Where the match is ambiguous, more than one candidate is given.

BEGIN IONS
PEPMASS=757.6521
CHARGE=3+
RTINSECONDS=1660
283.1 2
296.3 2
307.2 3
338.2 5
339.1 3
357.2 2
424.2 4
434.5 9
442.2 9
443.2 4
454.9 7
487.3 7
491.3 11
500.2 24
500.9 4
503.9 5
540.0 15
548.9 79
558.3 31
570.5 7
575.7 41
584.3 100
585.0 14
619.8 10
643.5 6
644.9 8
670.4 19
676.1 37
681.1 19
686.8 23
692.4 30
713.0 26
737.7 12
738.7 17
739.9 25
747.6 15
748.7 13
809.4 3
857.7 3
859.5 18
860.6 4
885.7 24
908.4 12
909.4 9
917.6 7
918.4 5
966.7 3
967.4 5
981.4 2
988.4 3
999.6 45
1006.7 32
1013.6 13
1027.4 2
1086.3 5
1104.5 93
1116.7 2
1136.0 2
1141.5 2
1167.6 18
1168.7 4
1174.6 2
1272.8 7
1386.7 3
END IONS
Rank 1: (tmt)-AGEAPTENPAPPTQQS(ph)S(ph)AE
Confidence in the match: high, 90%
Molecular formula: C85[13C]4H142N23[15N]O41P2; Calculated mass: 2269.9344 Da; Mass error: +0.0 ppm; Explained intensity: 51%; Bond coverage: 8 of 18; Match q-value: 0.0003; Source protein: Y-box-binding protein 3 (YBX3, P16989); Location: 354-372; Taxon: Homo sapiens; Observed mass: 2269.934 Da; Residues the ladder does not order: A1-E3, P5-E7, P11-T13, Q15-E19
Annotation: y5 (681.1), y6 (809.4), y9 (1104.5), y12 (1386.7), b3 (487.3), b4 (558.3), b7 (885.7), b8 (999.6), b9^2 (548.9), b10 (1167.6), b10^2 (584.3), y11-H3PO4 (1174.6), b9-H2O^2 (540.0), b10-H2O^2 (575.7), b18-H3PO4^2 (1013.6), b10+i (1168.7)

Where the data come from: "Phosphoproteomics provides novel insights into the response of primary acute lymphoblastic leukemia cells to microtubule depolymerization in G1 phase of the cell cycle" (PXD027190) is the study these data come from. Organism of origin: Homo sapiens. Conditions of this sample: strain: ALL-5 primary acute lymphoblastic leukemia cells; material: cells (G1 phase, elutriated); health: acute lymphoblastic leukemia; medium: Iscove's Modified Dulbecco's Medium with supplements; extract: phosphopeptide enriched (TiO2 and Fe-NTA). Proteins were subjected to digestion with trypsin. Source instrument: Orbitrap Fusion Lumos. Fragment tolerance: 0.5 m/z.